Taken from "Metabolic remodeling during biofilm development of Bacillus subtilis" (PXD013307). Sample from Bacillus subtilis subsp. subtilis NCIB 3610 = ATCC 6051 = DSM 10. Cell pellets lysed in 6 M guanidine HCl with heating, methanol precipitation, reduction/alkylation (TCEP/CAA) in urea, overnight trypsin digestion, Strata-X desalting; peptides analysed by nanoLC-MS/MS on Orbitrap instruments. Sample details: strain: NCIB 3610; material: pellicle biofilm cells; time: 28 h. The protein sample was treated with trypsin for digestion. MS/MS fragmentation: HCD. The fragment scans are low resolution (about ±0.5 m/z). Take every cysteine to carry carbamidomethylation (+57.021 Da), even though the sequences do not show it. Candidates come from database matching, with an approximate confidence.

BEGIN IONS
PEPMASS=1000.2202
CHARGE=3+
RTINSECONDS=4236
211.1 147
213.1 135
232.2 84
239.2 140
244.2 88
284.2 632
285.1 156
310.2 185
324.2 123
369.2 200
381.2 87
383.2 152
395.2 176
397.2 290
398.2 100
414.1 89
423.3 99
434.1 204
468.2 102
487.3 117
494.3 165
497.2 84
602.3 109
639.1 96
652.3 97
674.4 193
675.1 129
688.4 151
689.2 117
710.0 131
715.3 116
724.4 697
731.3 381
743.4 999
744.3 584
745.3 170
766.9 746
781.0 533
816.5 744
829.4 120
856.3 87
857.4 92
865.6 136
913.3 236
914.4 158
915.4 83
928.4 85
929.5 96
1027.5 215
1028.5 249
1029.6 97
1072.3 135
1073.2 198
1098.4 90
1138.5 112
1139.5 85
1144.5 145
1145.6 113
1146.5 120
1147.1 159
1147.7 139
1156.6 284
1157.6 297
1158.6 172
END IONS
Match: VPLIAVGSIHSADDALAVIENGIPLVAMGR (90%)
Modifications: none
Explained intensity: 27%
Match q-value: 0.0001
Organism: Bacillus subtilis
Order not shown by the fragments: V1-L3, V6-D14, A15-V18, N21-G22, P24-V26, A27-M28, G29-R30
Fragment assignments: 232.2 (y2); 310.2 (b3); 395.2 (a4); 423.3 (b4); 434.1 (y4); 494.3 (b5); 688.4 (b14^2); 743.4 (y7); 744.3 (y7 M+1); 856.3 (y8 or b18-H2O^2); 865.6 (b18^2); 1027.5 (y10); 1072.3 (b22^2); 1138.5 (y11-H2O); 1156.6 (y11)